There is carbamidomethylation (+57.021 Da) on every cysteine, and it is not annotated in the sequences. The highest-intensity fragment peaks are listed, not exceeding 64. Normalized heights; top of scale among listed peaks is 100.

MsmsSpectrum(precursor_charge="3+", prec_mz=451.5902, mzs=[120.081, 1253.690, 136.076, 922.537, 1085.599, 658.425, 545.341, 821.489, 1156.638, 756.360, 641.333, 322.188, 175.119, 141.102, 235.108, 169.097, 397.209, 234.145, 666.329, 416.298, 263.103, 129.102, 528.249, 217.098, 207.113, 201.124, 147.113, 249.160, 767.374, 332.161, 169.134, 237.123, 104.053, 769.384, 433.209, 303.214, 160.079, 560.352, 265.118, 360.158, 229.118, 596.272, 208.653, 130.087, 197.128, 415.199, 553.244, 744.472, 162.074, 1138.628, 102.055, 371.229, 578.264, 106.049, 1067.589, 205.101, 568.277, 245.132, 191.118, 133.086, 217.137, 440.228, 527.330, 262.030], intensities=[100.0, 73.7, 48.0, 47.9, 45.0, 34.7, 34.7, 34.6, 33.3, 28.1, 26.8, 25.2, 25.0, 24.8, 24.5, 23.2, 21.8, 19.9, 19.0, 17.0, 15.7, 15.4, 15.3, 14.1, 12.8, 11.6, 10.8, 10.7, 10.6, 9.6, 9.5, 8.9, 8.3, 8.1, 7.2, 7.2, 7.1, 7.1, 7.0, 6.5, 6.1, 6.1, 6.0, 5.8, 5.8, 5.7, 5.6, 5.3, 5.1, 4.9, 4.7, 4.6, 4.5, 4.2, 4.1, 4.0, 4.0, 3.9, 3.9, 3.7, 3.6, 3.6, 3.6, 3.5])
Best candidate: VPAYTYLELKR - secure
Chemical formula: C64H101N15O17; Calculated monoisotopic mass: 1351.7500 Da; Error: -0.9 ppm; Share of listed intensity explained: 56%; Bonds covered: 10 of 10; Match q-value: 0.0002; Taxon: Trypanosoma brucei; Neutral mass: 1351.749 Da; Order taken from the database: none
Labelled peaks:
- 102.055: immonium E
- 136.076: immonium Y
- 141.102: internal PA-28
- 169.097: internal PA
- 169.134: a2
- 175.119: y1
- 197.128: b2
- 207.113: internal AY-28
- 208.653: y3(2+)
- 235.108: internal AY
- 237.123: internal YT-28
- 265.118: internal YT
- 303.214: y2
- 332.161: internal PAY
- 371.229: internal ELK
- 416.298: y3
- 433.209: internal PAYT
- 527.330: y4-18
- 545.341: y4
- 596.272: internal PAYTY
- 658.425: y5
- 821.489: y6
- 922.537: y7
- 1067.589: y8-18
- 1085.599: y8
- 1138.628: y9-18
- 1156.638: y9
- 1253.690: y10

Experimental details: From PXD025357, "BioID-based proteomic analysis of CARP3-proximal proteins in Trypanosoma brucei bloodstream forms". Taxonomy: Trypanosoma brucei. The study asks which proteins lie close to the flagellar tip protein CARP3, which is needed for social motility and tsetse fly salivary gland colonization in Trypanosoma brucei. Experimental condition: material: cells; time: bloodstream form. The digestion used trypsin. Spectra from Q Exactive. Fragment m/z values are singly charged equivalents where a charge could be assigned, and as recorded otherwise.